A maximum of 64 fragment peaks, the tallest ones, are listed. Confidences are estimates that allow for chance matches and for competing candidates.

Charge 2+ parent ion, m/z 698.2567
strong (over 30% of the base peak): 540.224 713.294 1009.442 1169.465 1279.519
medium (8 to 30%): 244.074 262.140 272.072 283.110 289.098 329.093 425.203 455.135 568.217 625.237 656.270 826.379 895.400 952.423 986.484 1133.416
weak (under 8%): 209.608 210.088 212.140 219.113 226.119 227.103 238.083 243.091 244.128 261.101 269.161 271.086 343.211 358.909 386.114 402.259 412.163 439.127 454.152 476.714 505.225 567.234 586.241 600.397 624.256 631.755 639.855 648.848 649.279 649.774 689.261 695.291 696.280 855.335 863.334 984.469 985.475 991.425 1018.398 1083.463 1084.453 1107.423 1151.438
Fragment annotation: y2 +DK = 262.140, y3 +Y = 425.203, y5 +AC(cam) = 656.270, y6 +G = 713.294, y7 +L = 826.379, y10 +GGS(ph) = 1107.423, b2 +QC(cam) = 289.098, y2-H2O = 244.128, y4-NH3 = 568.217, y6-H2O = 695.291, y8-H3PO4 = 895.400, y9-H3PO4 = 952.423, y9-H3PO4 2+ = 476.714, y10-H3PO4 = 1009.442, y10-H3PO4 2+ = 505.225, y11-H3PO4 = 1169.465, b2-H2O = 271.086, b2-NH3 = 272.072, b3-NH3 = 329.093, b4-NH3 = 386.114, b11-H3PO4 = 1151.438, a2 = 261.101, precursor-H3PO4 2+ = 649.279, precursor-H2O 2+ = 689.261, internal C(cam)YD = 439.127
Assignment: QC(cam)GGS(ph)LGAC(cam)YDK [0.99]
Elemental formula: C52H83N16O23PS2 | Share of listed intensity explained: 51% | Protein: B-cell lymphoma/leukemia 11B (BCL11B, Q9C0K0)

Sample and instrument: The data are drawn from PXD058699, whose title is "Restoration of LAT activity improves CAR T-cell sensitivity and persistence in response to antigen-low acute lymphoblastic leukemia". The origin of the sample is Homo sapiens. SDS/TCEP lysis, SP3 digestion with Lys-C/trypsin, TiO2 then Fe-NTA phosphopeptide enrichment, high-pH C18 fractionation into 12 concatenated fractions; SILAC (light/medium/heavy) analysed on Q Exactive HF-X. The protein sample was treated with trypsin for digestion. MS used: Q Exactive HF-X. Peaks come from MaxQuant's processed lists, in which most multiply charged fragments are given as 1+.